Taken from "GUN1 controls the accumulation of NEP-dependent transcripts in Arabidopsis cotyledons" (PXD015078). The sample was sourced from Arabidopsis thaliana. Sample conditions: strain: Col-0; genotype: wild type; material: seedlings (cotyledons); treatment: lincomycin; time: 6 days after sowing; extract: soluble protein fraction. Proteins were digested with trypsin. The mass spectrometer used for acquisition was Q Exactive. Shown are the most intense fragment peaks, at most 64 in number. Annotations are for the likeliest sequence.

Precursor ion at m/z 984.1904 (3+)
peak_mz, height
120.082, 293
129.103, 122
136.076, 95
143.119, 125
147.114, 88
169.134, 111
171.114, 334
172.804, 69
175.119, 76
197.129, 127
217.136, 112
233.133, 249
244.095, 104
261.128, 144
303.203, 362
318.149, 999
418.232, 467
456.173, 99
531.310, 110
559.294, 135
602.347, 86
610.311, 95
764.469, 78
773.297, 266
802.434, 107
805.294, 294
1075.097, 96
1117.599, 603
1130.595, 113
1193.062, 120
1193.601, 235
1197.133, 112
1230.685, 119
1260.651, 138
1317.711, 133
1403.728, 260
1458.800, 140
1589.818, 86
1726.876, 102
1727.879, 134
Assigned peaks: 147.114 (y1); 303.203 (y3); 418.232 (y4); 531.310 (y5); 602.347 (y6); 802.434 (y8); 1117.599 (y11); 1230.685 (y12); 1458.800 (y14); 1589.818 (y15); 1726.876 (y16); 1075.097 (y20++); 1260.651 (y24++); 171.114 (b2); 318.149 (b3); 559.294 (b6); 129.103 (y1-H2O); 1130.595 (y21-NH3++); 143.119 (a2); 169.134 (PV-CO internal); 197.129 (PV internal); 233.133 (IM(+15.99)-CO internal); 244.095 (DQ internal); 261.128 (IM(+15.99) internal); 120.082 (immonium F); 1727.879 (y16 13C)
Best match: GIM(+15.99)LGADQPVILHMLDIPFAAEALN(+0.98)GVK
Confidence: 99%
Mods: oxidation on M3 and deamidation on N25 | Chemical formula: C133H216N32O39S2 | Calculated mass: 2949.5344 Da | Error: +5.1 ppm | Matched intensity: 73% | Bonds covered: 16 of 27 | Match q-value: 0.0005